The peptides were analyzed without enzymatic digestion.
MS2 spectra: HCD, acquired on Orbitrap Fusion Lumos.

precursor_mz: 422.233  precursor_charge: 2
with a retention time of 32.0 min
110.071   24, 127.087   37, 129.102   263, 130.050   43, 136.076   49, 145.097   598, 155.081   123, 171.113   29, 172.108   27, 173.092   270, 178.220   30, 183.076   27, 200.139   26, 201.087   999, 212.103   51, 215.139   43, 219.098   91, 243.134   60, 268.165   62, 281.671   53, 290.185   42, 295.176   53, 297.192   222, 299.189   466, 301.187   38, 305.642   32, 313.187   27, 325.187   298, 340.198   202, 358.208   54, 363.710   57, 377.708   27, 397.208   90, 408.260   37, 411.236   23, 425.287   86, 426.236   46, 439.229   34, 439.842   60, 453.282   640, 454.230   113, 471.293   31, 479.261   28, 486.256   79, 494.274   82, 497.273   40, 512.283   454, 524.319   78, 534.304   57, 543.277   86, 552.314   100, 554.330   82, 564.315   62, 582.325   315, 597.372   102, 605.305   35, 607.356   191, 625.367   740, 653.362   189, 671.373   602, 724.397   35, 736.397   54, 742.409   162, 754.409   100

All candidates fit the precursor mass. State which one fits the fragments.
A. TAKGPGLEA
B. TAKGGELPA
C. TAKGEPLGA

Selected: A, TAKGPGLEA. b and y ions that find a matching peak: 13 for A, 9 for B and 9 for C.

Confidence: near certain
Peak identities:
145.097	a2
155.081	b2-H2O
171.113	int. GL
173.092	b2
200.139	int. AK
201.087	y2-H2O
212.103	int. GPG
215.139	int. LE-CO
219.098	y2
243.134	int. LE
268.165	int. PGL
301.187	b3
313.187	b7²⁺
325.187	int. GPGL
340.198	b4-H2O
358.208	b4
377.708	b8²⁺
397.208	int. PGLE
486.256	y5
494.274	b6-H2O
512.283	b6
543.277	y6
597.372	a7
607.356	b7-H2O
625.367	b7
653.362	y7-H2O
671.373	y7
724.397	y8-H2O
736.397	b8-H2O
742.409	y8
754.409	b8